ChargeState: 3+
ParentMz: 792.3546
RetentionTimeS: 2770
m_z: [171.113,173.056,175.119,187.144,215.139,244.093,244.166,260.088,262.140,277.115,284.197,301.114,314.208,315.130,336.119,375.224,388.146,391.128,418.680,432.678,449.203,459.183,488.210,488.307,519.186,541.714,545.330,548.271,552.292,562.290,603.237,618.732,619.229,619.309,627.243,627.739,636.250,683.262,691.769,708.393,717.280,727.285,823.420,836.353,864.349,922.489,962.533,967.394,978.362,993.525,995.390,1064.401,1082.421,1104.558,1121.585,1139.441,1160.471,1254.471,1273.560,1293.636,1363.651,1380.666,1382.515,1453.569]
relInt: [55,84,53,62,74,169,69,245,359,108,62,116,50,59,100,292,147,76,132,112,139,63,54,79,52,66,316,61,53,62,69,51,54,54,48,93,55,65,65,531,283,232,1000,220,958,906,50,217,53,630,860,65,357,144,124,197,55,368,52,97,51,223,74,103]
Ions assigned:
262.140 y2
375.224 y3
488.307 y4
545.330 y5
708.393 y6
823.420 y7
922.489 y8
993.525 y9
1121.585 y10
1293.636 y12
1380.666 y13
488.210 b4
603.237 b5
717.280 b6
864.349 b7
432.678 b7 2+
995.390 b8
1082.421 b9
541.714 b9 2+
1139.441 b10
1254.471 b11
627.739 b11 2+
691.769 b12 2+
1453.569 b13
727.285 b13 2+
1104.558 y10-NH3
552.292 y10-H2O 2+
978.362 b8-NH3
1064.401 b9-H2O
618.732 b11-H2O 2+
619.229 b11-NH3 2+
836.353 a7
967.394 a8
171.113 int AV
173.056 int GD
244.093 int DQ
260.088 int SGD
284.197 int GLI
301.114 int GDQ
315.130 int DQA
336.119 int DYG
388.146 int SGDQ
391.128 int MSGD
449.203 int AVDY
Ranked matches:
1. DTDRDNFMSGDQAVDYGLIDK	0.99
Mods: none | Calculated mass: 2374.0383 Da | Precursor mass error: +1.5 ppm | Explained intensity: 89% | Bonds covered: 16 of 20 | Protein's organism: Cupriavidus necator | Neutral mass: 2374.042 Da

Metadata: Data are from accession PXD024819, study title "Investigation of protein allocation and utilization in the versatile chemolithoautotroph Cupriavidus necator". Species: Cupriavidus necator H16. Experimental condition: strain: H16 (DSM 428); genome: GCA_000009285.2; material: whole cells; setting: chemostat steady state; medium: minimal medium, ammonium limitation (fructose carbon source); dilution rate: 0.25 per hour. enzyme=trypsin. Instrument: Q Exactive HF, HCD.